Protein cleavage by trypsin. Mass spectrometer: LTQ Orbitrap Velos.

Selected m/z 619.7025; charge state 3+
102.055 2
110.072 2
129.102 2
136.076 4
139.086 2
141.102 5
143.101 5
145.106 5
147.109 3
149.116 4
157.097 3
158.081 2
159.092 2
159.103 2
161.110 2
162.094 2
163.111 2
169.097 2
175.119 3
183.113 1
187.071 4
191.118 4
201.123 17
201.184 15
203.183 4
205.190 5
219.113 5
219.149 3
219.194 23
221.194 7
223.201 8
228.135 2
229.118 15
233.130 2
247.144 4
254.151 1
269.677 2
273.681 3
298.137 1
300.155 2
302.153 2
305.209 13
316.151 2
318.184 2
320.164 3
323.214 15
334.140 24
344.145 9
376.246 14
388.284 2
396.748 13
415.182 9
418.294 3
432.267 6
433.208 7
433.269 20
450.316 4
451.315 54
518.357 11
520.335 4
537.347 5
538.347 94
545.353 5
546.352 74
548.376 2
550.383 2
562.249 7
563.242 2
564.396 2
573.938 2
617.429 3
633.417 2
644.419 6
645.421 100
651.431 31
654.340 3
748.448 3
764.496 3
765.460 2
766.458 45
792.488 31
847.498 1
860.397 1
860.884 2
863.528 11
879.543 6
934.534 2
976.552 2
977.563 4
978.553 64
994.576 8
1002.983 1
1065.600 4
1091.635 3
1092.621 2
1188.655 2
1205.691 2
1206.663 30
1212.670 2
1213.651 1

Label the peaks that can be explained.
y1 (451.315), y2 (538.347), y2++ (269.677), y3 (651.431), y4 (766.458), y5 (879.543), y6 (994.576), y7 (1065.600), y8 (1212.670), b1 (376.246), b2 (433.269), b3 (546.352), b4 (645.421), b5 (792.488), b6 (863.528), b7 (978.553), b8 (1091.635), b9 (1206.663), y2-H2O (520.335), y3-H2O (633.417), y4-H2O (748.448), y6-H2O (976.552), b9-H2O (1188.655), a3 (518.357), a4 (617.429), a5 (764.496), internal-LS-H2O (183.113), internal-AD (187.071), internal-FA-CO (191.118), internal-LS (201.123), internal-FA (219.113), internal-VF-CO (219.149), internal-DL (229.118), internal-VF (247.144), internal-DLS-H2O (298.137), internal-ADL (300.155), internal-DLS (316.151), internal-FAD (334.140), internal-DLD (344.145), internal-ADLD (415.182), internal-VFAD (433.208), whole tag (305.209)

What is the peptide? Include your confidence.
(+304.21)-AGIVFADLDLSK(+304.21) [secure]

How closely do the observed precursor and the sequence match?
The expected m/z is 619.7029, making the error -0.6 ppm.

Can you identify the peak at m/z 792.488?
m/z: 792.488 | Ion: b5 | Description: the first 5 residues (AGIVF), charge 1+

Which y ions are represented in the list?
y1, y2, y3, y4, y5, y6, y7 and y8.

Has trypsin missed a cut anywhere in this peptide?
No missed cleavages.